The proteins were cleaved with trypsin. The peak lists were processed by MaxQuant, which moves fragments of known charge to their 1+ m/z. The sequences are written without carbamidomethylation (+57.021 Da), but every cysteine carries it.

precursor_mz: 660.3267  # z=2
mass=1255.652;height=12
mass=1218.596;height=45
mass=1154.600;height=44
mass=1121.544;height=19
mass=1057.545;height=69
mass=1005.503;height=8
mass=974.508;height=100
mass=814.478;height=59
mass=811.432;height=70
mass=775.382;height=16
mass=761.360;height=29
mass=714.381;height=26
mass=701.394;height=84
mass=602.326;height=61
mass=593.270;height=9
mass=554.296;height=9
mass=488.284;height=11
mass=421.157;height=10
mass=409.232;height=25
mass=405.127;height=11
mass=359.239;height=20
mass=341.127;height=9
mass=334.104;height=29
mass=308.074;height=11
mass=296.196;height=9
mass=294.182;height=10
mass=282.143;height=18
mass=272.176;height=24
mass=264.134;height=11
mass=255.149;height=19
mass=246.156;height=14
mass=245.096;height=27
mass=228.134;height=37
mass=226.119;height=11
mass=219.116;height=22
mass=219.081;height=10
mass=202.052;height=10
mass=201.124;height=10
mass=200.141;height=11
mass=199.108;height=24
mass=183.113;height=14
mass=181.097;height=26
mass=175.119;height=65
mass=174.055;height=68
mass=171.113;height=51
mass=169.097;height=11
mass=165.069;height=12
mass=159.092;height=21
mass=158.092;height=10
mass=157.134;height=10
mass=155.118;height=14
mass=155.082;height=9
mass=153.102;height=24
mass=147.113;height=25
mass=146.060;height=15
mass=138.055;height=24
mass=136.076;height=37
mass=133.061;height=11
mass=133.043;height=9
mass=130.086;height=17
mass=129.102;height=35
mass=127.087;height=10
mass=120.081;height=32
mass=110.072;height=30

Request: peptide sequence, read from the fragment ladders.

Neutral precursor mass: 1318.639 Da, from m/z 660.3267 at charge 2+.

y ions: C-terminus first, starting mass water plus a proton (19.018):
y1 175.119: +156.101 = R
y2 246.156: +71.037 = A
y3 359.239: +113.083 = L/I
y4 488.284: +129.045 = E
y5 602.326: +114.042 = N
y6 701.394: +99.068 = V
y7 814.478: +113.084 = L/I
y8 974.508: +160.030 = C(+57.02)
y9 1121.544: +147.036 = M(+15.99)
y10 1218.596: +97.052 = P
Taking the last y ion from MH+ leaves 101.05 = T

Answer: the peptide is TPM[Oxidation]CLVNELAR, with calculated mass 1318.637 Da. Caveat: nothing in these steps tells L from I.

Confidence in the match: firm, 99%
Fragment ions:
m/z 133.043: imm(C(cam))
m/z 158.092: y1-17
m/z 171.113: a2
m/z 175.119: y1
m/z 181.097: b2-18
m/z 199.108: b2
m/z 246.156: y2
m/z 282.143: b3-64
m/z 359.239: y3
m/z 405.127: internal PM[Oxidation]C
m/z 421.157: internal M[Oxidation]CL
m/z 488.284: y4
m/z 602.326: y5
m/z 701.394: y6
m/z 814.478: y7
m/z 974.508: y8
m/z 1057.545: y9-64
m/z 1121.544: y9
m/z 1154.600: y10-64
m/z 1218.596: y10